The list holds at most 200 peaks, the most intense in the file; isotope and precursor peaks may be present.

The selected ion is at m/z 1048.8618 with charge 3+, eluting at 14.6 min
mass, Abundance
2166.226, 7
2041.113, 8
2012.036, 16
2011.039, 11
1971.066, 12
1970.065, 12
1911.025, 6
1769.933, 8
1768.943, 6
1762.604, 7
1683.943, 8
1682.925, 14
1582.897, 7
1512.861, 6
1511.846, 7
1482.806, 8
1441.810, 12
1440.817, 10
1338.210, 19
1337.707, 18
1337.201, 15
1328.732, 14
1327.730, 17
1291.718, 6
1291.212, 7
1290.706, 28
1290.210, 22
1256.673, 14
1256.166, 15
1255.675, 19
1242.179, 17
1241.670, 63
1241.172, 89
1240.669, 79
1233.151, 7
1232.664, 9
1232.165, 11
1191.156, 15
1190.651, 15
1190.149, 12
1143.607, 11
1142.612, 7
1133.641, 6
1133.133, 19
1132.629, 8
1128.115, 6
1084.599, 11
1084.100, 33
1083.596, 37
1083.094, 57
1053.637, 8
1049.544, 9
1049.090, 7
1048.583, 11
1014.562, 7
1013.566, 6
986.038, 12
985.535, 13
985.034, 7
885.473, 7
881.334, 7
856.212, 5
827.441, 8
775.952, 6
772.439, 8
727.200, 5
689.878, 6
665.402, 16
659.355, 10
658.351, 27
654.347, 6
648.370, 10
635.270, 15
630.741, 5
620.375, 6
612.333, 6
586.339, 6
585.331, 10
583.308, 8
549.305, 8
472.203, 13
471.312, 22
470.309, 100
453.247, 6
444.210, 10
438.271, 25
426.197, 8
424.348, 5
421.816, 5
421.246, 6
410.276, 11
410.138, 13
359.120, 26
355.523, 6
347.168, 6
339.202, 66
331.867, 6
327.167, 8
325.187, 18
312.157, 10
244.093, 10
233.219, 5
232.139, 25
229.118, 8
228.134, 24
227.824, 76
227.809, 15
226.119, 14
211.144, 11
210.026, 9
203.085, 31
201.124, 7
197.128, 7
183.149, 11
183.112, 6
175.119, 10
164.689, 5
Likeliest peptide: DGADLYMDVPVSIADAALGKELEIPTLDGR
Probability: 0.99
Other contenders: nothing close
Mods: none; Chemical formula: C137H222N34O48S; Calculated monoisotopic mass: 3143.5696 Da; Error: -1.9 ppm; Share of listed intensity explained: 36%; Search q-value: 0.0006
Peak annotations: 175.12 -> y1; 232.14 -> y2; 244.09 -> b3; 312.16 -> int. DVP; 347.17 -> y3; 359.12 -> b4; 410.14 -> int. YMD; 444.21 -> a5; 472.20 -> b5; 583.31 -> int. PVSIAD; 635.27 -> b6; 658.35 -> y6; 659.36 -> y6 M+1; 881.33 -> b8; 985.03 -> y19(2+); 985.54 -> y19(2+) M+1; 986.04 -> y19(2+) M+2; 1013.57 -> y9; 1014.56 -> y9 M+1; 1083.09 -> y21(2+); 1083.60 -> y21(2+) M+1; 1084.10 -> y21(2+) M+2; 1084.60 -> y21(2+) M+3; 1132.63 -> y22(2+); 1133.13 -> y22(2+) M+1; 1133.64 -> y22(2+) M+2; 1142.61 -> y10; 1190.15 -> y23(2+); 1190.65 -> y23(2+) M+1; 1191.16 -> y23(2+) M+2; 1255.68 -> y24(2+); 1256.17 -> y24(2+) M+1; 1256.67 -> y24(2+) M+2; 1327.73 -> y12; 1328.73 -> y12 M+1; 1337.20 -> y25(2+); 1337.71 -> y25(2+) M+1; 1338.21 -> y25(2+) M+2; 1440.82 -> y13; 1441.81 -> y13 M+1; 1511.85 -> y14; 1512.86 -> y14 M+1; 1582.90 -> y15; 1768.94 -> y17; 1769.93 -> y17 M+1

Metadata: Digestion: trypsin. The mass spectrometer used for acquisition was Orbitrap Exploris 240.